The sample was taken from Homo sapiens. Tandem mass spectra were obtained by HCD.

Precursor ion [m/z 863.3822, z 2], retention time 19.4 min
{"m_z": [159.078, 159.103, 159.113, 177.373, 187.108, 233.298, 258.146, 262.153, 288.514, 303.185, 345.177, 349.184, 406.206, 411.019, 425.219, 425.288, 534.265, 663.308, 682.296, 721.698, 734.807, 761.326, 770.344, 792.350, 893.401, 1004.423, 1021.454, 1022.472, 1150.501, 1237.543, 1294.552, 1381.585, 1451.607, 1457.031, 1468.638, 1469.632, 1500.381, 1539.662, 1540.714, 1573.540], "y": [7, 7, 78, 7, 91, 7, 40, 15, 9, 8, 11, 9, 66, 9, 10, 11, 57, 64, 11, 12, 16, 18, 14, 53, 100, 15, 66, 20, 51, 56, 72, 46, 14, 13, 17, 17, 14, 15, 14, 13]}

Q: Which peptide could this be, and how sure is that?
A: SVASSGSEQTEEQGSSR 99%

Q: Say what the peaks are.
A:
159.08: internal-AS
159.11: a_2
187.11: b_2
258.15: b_3
262.15: y_2
345.18: b_4
349.18: y_3
406.21: y_4
534.27: y_5
663.31: y_6
682.30: y_13-18^2
734.81: y_14^2
761.33: y_15-18^2
792.35: y_7
893.40: y_8
1004.42: y_9-17
1021.45: y_9
1150.50: y_10
1237.54: y_11
1294.55: y_12
1381.59: y_13
1451.61: y_14-17
1468.64: y_14
1469.63: y_14 isotope
1539.66: y_15

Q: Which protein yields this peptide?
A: Protein Smaug homolog 2 (SAMD4B, Q5PRF9), residues 275 to 291.

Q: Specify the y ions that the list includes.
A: y2, y3, y4, y5, y6, y7, y8, y9, y10, y11, y12, y13, y14 and y15.

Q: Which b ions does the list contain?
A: b2, b3 and b4.